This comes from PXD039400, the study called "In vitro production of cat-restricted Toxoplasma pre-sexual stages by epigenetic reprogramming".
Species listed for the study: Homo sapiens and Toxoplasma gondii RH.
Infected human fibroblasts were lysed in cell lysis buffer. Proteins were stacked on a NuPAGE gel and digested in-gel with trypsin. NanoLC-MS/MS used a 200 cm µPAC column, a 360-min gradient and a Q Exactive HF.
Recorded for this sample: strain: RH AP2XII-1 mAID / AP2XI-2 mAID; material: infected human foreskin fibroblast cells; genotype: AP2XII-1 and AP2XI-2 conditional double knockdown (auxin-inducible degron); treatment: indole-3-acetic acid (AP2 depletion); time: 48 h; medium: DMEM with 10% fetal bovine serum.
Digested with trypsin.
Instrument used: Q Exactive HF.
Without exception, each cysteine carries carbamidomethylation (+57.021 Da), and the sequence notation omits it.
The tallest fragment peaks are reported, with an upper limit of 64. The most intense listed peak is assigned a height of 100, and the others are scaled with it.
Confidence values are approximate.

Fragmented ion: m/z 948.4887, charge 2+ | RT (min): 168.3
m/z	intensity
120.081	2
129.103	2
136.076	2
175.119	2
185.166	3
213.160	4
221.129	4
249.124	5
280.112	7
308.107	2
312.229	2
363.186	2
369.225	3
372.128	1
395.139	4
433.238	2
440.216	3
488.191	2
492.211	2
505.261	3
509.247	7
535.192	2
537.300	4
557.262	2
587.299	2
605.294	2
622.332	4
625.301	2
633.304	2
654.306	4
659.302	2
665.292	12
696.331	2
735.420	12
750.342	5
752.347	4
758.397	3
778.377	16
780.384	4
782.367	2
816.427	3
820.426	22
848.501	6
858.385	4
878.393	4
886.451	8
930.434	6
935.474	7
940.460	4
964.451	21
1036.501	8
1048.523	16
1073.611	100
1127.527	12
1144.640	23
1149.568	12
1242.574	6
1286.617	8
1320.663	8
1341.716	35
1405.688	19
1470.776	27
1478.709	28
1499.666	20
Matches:
1. TFIEGGM[+15.9949]APQILINGYR (confident, 99%)
PTMs: oxidation on M7
Formula: C85H134N22O25S
Calculated monoisotopic mass: 1894.9611 Da
Precursor mass error: +0.9 ppm
Share of listed intensity explained: 35%
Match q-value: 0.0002
Protein's organism: Toxoplasma gondii
Residues whose order the peaks leave open: T1-F2, I3-G6, P9-Q10, N14-Y16
Interpreted peaks:
  120.081 Imm-F
  136.076 Imm-Y
  175.119 y(1)
  221.129 a(2)
  249.124 b(2)
  509.247 y(4)
  605.294 b(6)
  622.332 y(5)
  735.420 y(6)
  848.501 y(7)
  1073.611 y(9)
  1144.640 y(10)
  1470.776 y(14)-CH4SO